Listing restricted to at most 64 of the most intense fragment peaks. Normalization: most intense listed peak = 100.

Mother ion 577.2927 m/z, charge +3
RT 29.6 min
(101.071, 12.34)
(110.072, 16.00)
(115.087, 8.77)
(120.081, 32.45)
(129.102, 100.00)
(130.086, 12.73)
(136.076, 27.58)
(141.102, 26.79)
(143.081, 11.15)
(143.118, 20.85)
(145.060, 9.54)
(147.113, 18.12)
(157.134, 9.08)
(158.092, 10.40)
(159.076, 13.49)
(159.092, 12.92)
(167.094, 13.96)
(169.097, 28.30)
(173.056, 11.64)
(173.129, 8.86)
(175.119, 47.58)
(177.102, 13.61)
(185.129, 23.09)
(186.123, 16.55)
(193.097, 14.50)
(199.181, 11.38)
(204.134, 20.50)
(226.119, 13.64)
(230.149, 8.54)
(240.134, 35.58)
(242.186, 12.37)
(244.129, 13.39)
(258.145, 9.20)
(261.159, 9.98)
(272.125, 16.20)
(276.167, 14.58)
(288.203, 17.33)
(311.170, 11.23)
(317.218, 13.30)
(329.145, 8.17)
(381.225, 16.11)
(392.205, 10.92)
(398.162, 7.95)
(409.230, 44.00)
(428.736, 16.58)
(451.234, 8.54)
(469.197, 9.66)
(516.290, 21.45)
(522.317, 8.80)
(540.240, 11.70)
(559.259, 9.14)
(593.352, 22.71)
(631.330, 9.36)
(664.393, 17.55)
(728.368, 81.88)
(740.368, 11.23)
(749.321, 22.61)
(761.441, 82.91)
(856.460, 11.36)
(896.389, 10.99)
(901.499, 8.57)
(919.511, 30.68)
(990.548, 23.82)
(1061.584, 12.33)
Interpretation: DGVGGDPAAAGTPAALPHR (firm)
Modifications: none; Chemical formula: C73H116N24O25; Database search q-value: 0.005; Protein match: Lectin, mannose binding 1 (LMAN1, F6WCE5); Taxon: Equus caballus; Termini: one end was not made by the enzyme
Identified fragments: 175.119 = y1, 409.230 = y3, 522.317 = y4, 593.352 = y5, 664.393 = y6, 761.441 = y7, 381.225 = y7²⁺, 919.511 = y9, 990.548 = y10, 1061.584 = y11, 173.056 = b2, 272.125 = b3, 329.145 = b4, 158.092 = y1-NH3, 392.205 = y3-NH3, 901.499 = y9-H2O, 145.060 = a2, 244.129 = a3, 240.134 = int(PAA), 311.170 = int(PAAA), 110.072 = imm. H

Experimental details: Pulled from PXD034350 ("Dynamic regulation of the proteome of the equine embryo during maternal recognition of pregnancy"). Material from Equus caballus was analysed. Experimental condition: material: embryo (conceptus). Peptides were produced with trypsin as the protease. Fragmentation: HCD; instrument: Q Exactive HF.